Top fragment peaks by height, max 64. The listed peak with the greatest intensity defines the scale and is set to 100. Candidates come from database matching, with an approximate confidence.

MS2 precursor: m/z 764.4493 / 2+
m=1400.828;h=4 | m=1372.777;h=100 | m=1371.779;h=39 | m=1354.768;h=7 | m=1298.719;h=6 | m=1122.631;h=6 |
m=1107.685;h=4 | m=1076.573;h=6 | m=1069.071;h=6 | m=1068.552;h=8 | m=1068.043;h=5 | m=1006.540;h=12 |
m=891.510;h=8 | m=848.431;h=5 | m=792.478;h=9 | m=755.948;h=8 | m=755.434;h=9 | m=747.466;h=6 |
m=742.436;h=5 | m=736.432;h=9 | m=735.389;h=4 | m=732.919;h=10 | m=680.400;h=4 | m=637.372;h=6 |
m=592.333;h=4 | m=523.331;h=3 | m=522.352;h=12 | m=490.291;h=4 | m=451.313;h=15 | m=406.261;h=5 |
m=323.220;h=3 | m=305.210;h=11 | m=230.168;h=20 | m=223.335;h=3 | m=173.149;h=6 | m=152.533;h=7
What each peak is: 305.210 = intact tag, 406.261 = b1, 451.313 = y1, 522.352 = y2, 592.333 = b2, 637.372 = y3, 736.432 = y4, 755.434 = prec-H2O++, 891.510 = b5, 1006.540 = b6, 1122.631 = y7
Top candidate: [TMTpro]-TWTVVDAK[TMTpro] [0.99]
Modified residues: a TMTpro tag on the N-terminus and a TMTpro tag on K8 | Explained intensity: 26% | Bond coverage: 6 of 7 | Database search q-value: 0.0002 | Protein's organism: Homo sapiens | Neutral mass: 1526.884 Da | Residues whose order the peaks leave open: T3-V4

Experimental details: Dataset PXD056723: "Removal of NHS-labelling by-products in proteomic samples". The study's record names Homo sapiens and Bos taurus. enzyme=trypsin. Instrument: Orbitrap Ascend (fragmentation by HCD).